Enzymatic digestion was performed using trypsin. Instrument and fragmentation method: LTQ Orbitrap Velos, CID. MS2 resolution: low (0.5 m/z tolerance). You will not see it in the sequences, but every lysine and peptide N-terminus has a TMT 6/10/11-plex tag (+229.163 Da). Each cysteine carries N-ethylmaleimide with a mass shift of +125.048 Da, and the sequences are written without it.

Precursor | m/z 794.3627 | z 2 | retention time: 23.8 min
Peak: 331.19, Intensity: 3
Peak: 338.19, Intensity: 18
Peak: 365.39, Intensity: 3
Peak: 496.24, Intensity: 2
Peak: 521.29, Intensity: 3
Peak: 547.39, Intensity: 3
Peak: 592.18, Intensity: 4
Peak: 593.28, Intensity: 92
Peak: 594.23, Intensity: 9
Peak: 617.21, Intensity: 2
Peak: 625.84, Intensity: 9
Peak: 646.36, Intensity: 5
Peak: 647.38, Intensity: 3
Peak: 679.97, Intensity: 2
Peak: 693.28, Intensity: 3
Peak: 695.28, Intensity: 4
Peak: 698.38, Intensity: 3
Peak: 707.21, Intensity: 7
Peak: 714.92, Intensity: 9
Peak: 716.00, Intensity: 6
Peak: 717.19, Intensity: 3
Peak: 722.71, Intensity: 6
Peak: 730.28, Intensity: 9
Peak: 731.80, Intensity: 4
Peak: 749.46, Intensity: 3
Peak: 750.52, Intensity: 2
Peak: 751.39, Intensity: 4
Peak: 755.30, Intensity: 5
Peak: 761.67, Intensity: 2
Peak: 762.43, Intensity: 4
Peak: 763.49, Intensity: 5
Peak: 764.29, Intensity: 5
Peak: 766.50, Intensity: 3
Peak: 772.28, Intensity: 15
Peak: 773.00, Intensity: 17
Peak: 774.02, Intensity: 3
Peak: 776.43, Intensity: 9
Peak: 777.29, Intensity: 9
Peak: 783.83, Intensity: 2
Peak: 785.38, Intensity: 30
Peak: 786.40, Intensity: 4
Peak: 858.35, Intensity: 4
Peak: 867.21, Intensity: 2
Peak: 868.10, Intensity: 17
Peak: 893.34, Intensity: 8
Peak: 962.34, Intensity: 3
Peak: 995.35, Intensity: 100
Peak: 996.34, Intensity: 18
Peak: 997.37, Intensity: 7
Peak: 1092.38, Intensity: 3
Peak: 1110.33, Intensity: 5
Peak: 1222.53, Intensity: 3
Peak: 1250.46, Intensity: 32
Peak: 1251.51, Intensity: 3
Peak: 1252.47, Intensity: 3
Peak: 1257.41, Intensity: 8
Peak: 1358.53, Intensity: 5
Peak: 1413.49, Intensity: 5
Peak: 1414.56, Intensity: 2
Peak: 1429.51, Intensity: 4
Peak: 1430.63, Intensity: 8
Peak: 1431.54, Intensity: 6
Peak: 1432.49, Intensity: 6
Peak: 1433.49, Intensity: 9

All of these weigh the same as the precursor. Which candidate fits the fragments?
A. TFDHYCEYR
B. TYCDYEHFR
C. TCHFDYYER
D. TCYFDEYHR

Candidate A: TFDHYCEYR. Matched b and y ions per candidate: 15 for A, 7 for B, 4 for C and 5 for D.

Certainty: near certain
Fragment ions: [(331.19, "b1"), (338.19, "y2"), (593.28, "b3"), (594.23, "b3 iso1"), (625.84, "b7(2+)"), (695.28, "y4"), (730.28, "b4"), (785.38, "prec-18(2+)"), (858.35, "y5"), (893.34, "b5"), (995.35, "y6"), (996.34, "y6 iso1"), (1092.38, "y7-18"), (1110.33, "y7"), (1250.46, "b7"), (1251.51, "b7 iso1"), (1257.41, "y8"), (1413.49, "b8"), (1414.56, "b8 iso1")]